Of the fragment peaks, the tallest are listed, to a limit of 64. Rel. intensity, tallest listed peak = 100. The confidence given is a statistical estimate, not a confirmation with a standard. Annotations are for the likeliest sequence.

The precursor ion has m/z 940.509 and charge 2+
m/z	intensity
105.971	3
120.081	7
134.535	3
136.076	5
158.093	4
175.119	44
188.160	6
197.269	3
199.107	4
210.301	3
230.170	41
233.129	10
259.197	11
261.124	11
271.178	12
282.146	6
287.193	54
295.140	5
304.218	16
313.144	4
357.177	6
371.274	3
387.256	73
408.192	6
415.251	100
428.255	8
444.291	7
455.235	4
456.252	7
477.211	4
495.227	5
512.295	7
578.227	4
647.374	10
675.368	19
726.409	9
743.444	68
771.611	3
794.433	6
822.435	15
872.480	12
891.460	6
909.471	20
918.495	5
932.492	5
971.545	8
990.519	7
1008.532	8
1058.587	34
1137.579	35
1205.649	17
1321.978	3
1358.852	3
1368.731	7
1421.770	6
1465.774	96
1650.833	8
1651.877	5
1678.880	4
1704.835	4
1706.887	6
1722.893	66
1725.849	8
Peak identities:
- 120.081: F immonium
- 136.076: Y immonium
- 158.093: y1-NH3
- 175.119: y1
- 199.107: internal PT
- 230.170: cleaved tag
- 233.129: internal PY-CO
- 259.197: a1
- 261.124: internal PY
- 271.178: y2-NH3
- 287.193: b1
- 357.177: internal PTTG
- 387.256: a2
- 408.192: internal PYF
- 415.251: b2
- 444.291: y4
- 495.227: internal PYFS
- 512.295: b3
- 647.374: a4
- 675.368: b4
- 726.409: y7-NH3
- 743.444: y7
- 822.435: b5
- 872.480: y8
- 891.460: b6-H2O
- 909.471: b6
- 971.545: y9
- 990.519: b7-H2O
- 1008.532: b7
- 1058.587: y10
- 1137.579: b8
- 1205.649: y11
- 1368.731: y12
- 1465.774: y13
Rank 1: [TMT6plex]-GQPYFSVEPTTGVIR - very high, 99%
Bond coverage: 10 of 14 | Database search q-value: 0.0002 | Protein match: Cadherin 19, type 2 (Cdh19, E9Q3A7) | Protein positions: 191-205 | Precursor neutral mass: 1879.003 Da

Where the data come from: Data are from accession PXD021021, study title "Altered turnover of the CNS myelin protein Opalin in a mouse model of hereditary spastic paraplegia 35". The biological material was derived from Mus musculus. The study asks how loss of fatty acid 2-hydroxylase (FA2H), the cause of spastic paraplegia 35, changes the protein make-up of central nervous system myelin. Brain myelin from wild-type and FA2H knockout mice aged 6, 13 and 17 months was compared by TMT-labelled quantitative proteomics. Recorded for this sample: material: brain myelin; mixed conditions: wild type and FA2H knockout at 6, 13 and 17 months. enzyme=trypsin. For these measurements the instrument was LTQ Orbitrap Velos. Fragments with a clear isotope pattern were recalculated as singly charged ions.